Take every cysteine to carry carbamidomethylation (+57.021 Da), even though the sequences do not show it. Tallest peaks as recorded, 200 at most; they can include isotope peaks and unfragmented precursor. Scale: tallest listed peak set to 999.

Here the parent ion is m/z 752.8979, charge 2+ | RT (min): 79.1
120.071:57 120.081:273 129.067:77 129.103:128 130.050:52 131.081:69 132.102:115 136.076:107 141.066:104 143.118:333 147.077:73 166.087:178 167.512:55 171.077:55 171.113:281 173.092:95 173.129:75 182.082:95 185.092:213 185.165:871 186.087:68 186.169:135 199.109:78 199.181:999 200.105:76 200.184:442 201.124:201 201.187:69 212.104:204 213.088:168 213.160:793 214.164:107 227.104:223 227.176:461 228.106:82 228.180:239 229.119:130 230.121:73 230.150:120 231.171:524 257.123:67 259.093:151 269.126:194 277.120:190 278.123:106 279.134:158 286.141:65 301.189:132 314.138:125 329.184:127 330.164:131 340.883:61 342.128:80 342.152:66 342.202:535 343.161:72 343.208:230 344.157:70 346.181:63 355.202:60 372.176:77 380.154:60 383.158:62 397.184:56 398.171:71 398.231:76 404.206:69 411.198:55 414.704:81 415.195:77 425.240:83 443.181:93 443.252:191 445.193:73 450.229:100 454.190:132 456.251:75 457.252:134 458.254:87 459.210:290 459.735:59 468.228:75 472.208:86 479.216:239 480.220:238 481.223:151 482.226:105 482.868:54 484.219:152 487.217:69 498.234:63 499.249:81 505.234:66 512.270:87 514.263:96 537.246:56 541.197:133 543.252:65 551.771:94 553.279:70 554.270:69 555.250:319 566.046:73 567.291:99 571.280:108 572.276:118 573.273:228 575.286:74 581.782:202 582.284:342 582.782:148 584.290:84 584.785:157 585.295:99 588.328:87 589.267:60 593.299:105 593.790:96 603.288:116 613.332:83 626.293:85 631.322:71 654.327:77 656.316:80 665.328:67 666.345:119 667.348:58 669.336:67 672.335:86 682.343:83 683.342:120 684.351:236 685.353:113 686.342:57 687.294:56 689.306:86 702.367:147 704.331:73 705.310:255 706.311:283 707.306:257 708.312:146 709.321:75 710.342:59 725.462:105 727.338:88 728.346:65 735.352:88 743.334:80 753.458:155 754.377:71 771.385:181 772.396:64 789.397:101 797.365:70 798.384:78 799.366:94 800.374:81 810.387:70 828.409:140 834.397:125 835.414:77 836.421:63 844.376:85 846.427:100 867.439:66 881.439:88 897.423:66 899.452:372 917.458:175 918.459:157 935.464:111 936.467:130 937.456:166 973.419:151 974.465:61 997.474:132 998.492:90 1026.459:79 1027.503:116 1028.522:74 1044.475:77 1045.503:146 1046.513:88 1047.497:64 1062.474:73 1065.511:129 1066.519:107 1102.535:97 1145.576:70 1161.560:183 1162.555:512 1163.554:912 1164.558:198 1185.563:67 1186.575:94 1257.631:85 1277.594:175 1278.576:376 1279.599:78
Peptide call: LVETSTASGAQGTAVL
Certainty: 99%
Modifications: none | Elemental formula: C63H109N17O25 | Monoisotopic mass: 1503.7781 Da | Precursor error: +2.1 ppm | Share of listed intensity explained: 24% | Bonds covered: 12 of 15 | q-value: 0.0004 | Cleavage: one end was not made by the enzyme | Order not shown by the fragments: L1-V2, S5-T6, T13-A14
Annotated peaks: 132.102: y1; 185.165: a2; 186.169: a2 iso1; 213.160: b2; 214.164: b2 iso1; 231.171: y2; 257.123: internal-GAQ; 329.184: internal-GTAV; 330.164: internal-VET; 342.202: b3; 343.208: b3 iso1; 344.157: internal-SGAQ; 425.240: b4-H2O; 443.252: b4; 512.270: b5-H2O; 588.328: y6; 631.322: b6; 684.351: b7-H2O; 685.353: b7-H2O iso1; 702.367: b7; 771.385: b8-H2O; 789.397: b8; 828.409: b9-H2O; 846.427: b9; 899.452: b10-H2O; 917.458: b10; 918.459: b10 iso1; 1027.503: b11-H2O; 1045.503: b11; 1046.513: b11 iso1; 1102.535: b12; 1145.576: y13-H2O; 1185.563: b13-H2O; 1186.575: b13-NH3

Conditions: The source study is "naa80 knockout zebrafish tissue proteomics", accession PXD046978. Sampled organism(s): Danio rerio. Tissue lysis in NP-40 buffer, reduction/alkylation, protein aggregation capture on magnetic beads, trypsin/LysC digestion, C18 desalting; nanoLC 50 cm C18, 195 min gradient, Orbitrap Exploris 480 DDA Top15 HCD. Sample conditions: material: gut; genotype: wild type. Cleavage enzyme: trypsin. Spectra were acquired by HCD fragmentation; the instrument was Orbitrap Exploris 480.